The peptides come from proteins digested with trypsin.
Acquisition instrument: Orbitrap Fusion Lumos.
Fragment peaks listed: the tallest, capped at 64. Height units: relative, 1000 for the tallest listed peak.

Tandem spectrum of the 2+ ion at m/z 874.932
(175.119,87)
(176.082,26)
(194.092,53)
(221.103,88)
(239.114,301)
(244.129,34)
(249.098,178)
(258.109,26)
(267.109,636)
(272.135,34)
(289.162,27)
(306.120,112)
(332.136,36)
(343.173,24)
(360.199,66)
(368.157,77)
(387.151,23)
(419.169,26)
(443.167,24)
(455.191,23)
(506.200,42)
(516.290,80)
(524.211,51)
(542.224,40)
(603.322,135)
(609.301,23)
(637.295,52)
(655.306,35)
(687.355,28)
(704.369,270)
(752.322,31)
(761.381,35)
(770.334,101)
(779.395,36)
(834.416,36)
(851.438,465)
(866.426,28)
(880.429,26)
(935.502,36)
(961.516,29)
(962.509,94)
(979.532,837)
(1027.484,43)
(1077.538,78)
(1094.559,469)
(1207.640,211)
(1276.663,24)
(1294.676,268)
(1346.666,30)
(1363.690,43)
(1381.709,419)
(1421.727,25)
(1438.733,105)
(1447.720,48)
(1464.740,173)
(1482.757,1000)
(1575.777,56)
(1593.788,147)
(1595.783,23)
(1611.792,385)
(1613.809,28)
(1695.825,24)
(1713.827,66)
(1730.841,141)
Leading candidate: HETSSLDKFTSGVANR (high, 99%)
Modified residues: none
Chemical formula: C73H117N23O27
Monoisotopic mass: 1747.8489 Da
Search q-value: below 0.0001
From protein: Glutamine synthetase (g.12758, A0A1B6FKB6)
Location: 335-350
Order not shown by the fragments: G12-V13
Fragment matches: y1 (175.119); y2 (289.162); y3 (360.199); y5 (516.290); y6 (603.322); y7 (704.369); y8 (851.438); y9 (979.532); y10 (1094.559); y11 (1207.640); y12 (1294.676); y13 (1381.709); y14 (1482.757); y15 (1611.792); b2 (267.109); b3 (368.157); b4 (455.191); b5 (542.224); b6 (655.306); b7 (770.334); y2-NH3 (272.135); y3-NH3 (343.173); y8-NH3 (834.416); y9-H2O (961.516); y9-NH3 (962.509); y10-NH3 (1077.538); y12-H2O (1276.663); y13-H2O (1363.690); y14-H2O (1464.740); y15-H2O (1593.788); b2-H2O (249.098); b5-H2O (524.211); b6-H2O (637.295); b7-H2O (752.322); b9-H2O (1027.484); a2 (239.114); precursor-NH3^2 (866.426); int. DK (244.129)